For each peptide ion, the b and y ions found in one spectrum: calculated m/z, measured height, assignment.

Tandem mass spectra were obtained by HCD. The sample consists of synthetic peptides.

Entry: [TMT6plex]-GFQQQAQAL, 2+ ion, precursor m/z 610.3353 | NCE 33
132.10	23	y1
203.14	25	y2
287.19	5	b1
331.20	8	y3
434.26	47	b2
562.32	100	b3
690.38	80	b4
818.44	71	b5
889.47	72	b6
1017.53	23	b7

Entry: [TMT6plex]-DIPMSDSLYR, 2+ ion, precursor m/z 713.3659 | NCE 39
175.12	32	y1
338.18	4	y2
345.20	100	b1
451.27	3	y3
458.28	43	b2
538.30	53	y4
555.33	3	b3
653.33	2	y5
686.37	9	b4
740.36	3	y6
773.41	3	b5
871.40	3	y7
888.43	17	b6
968.45	26	y8
975.47	11	b7
1081.53	19	y9
1088.55	4	b8

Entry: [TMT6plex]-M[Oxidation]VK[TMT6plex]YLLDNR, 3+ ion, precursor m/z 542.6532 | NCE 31
175.12	7	y1
289.16	100	y2
377.21	2	b1
417.27	2	b3(2+)
498.80	4	b4(2+)
517.27	1	y4
555.34	6	b5(2+)
575.84	1	y7(2+)
611.89	4	b6(2+)
625.38	6	y8(2+)
669.40	76	b7(2+)
726.42	4	b8(2+)
793.42	1	y6

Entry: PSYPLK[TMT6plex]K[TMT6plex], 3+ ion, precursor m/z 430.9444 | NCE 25
185.09	14	b2
348.16	5	b3
367.27	3	y2(2+)
376.28	6	y1
423.81	5	y3(2+)
458.28	1	b6(2+)
472.34	100	y4(2+)
553.87	35	y5(2+)
597.39	42	y6(2+)

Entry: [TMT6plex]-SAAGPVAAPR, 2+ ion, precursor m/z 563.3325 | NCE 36
175.12	22	y1
272.17	28	y2
317.20	32	b1
343.21	12	y3
388.24	33	b2
414.25	11	y4
459.28	38	b3
513.31	3	y5
516.30	100	b4
610.37	19	y6
613.35	8	b5
667.39	40	y7
712.42	73	b6
738.43	37	y8
783.46	90	b7
809.46	49	y9
854.49	71	b8

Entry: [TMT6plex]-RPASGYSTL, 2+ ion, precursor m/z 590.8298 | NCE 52
132.10	83	y1
233.15	58	y2
321.20	19	b4(2+)
349.71	63	b5(2+)
386.27	100	b1
431.24	14	b6(2+)
483.32	5	b2
554.36	6	b3
641.39	17	b4
698.41	38	b5
861.48	5	b6

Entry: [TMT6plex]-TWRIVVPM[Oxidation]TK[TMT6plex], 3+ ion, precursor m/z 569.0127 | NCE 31
331.22	7	b1
337.20	30	b3(2+)
361.21	94	y4(2+)
376.28	44	y1
393.74	7	b4(2+)
410.74	8	y5(2+)
443.28	44	b5(2+)
477.32	36	y2
492.81	100	b6(2+)
516.82	8	y7(2+)
517.30	5	b2
541.34	12	b7(2+)
614.86	9	b8(2+)
624.36	11	y3
687.91	8	y9(2+)
721.41	82	y4
820.48	11	y5
885.55	15	b5
984.62	53	b6

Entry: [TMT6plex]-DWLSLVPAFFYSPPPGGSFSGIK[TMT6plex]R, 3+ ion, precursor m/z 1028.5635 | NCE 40
175.12	6	y1
345.20	21	b1
531.28	24	b2
532.38	2	y2
569.33	2	y9(2+)
617.86	37	y10(2+)
644.36	28	b3
666.39	57	y11(2+)
702.48	3	y4
714.91	14	y12(2+)
731.39	69	b4
758.43	2	y13(2+)
789.51	4	y5
844.48	93	b5
936.58	3	y6
943.55	100	b6
1023.61	3	y7
1040.60	2	b7
1080.64	5	y8
1111.63	13	b8
1137.66	9	y9
1234.71	44	y10
1258.70	5	b9
1331.76	39	y11
1405.77	1	b10
1428.82	30	y12
1515.85	9	y13
1678.91	2	y14